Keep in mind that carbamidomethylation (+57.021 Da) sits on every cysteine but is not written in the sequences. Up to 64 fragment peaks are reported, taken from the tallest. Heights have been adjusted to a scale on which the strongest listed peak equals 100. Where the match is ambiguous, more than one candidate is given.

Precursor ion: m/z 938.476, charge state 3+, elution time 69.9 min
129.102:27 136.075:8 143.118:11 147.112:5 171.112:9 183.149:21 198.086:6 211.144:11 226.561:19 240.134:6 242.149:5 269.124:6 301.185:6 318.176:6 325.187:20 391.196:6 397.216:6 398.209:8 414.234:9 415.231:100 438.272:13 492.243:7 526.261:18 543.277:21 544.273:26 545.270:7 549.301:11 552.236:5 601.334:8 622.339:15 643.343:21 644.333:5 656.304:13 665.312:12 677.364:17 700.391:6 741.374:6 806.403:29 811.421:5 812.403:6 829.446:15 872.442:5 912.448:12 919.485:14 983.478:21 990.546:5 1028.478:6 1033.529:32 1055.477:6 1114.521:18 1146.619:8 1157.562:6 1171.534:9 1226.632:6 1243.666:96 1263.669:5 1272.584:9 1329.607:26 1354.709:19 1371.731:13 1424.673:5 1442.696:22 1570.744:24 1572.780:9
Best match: KEGVEPTGNAMGTGIQPINLYVEPGNK (prob. 99%)
PTMs: none
Elemental formula: C122H197N33O41S
Monoisotopic mass: 2812.4065 Da
Taxon: Fervidobacterium pennivorans
Measured neutral mass: 2812.406 Da
Residues whose order the peaks leave open: K1-V4, P6-T7, G8-N9, G25-N26
Fragment matches: 129.102 [y(1)-H2O], 136.075 [immonium Y], 143.118 [internal GI-CO], 147.112 [y(1)], 171.112 [internal GI], 183.149 [internal PI-CO], 211.144 [internal PI], 240.134 [b(2)-H2O], 242.149 [internal IQ], 269.124 [internal PGN], 318.176 [y(3)], 325.187 [internal PIN], 391.196 [b(8)-NH3++], 397.216 [y(4)-H2O], 398.209 [y(4)-NH3], 414.234 [b(4)], 415.231 [y(4)], 438.272 [internal PINL], 492.243 [b(10)++], 526.261 [y(5)-H2O], 543.277 [b(5)], 544.273 [y(5)], 601.334 [internal PINLY], 622.339 [y(11)++], 643.343 [y(6)], 656.304 [b(14)-H2O++], 665.312 [b(14)++], 677.364 [y(12)-H2O++], 741.374 [b(7)], 806.403 [y(7)], 912.448 [b(9)], 919.485 [y(8)], 983.478 [b(10)], 1033.529 [y(9)], 1114.521 [b(11)], 1146.619 [y(10)], 1171.534 [b(12)], 1226.632 [y(11)-NH3], 1243.666 [y(11)], 1272.584 [b(13)], 1329.607 [b(14)], 1354.709 [y(12)-NH3], 1371.731 [y(12)], 1424.673 [b(15)-H2O], 1442.696 [b(15)], 1570.744 [b(16)]

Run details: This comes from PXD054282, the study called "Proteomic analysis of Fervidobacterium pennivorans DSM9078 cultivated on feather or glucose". The sample derives from Fervidobacterium pennivorans DSM 9078. Sample conditions: strain: DSM 9078; genome: CP003260. Proteins were proteolysed with trypsin. Measurements were performed with Orbitrap Exploris 480 as the instrument.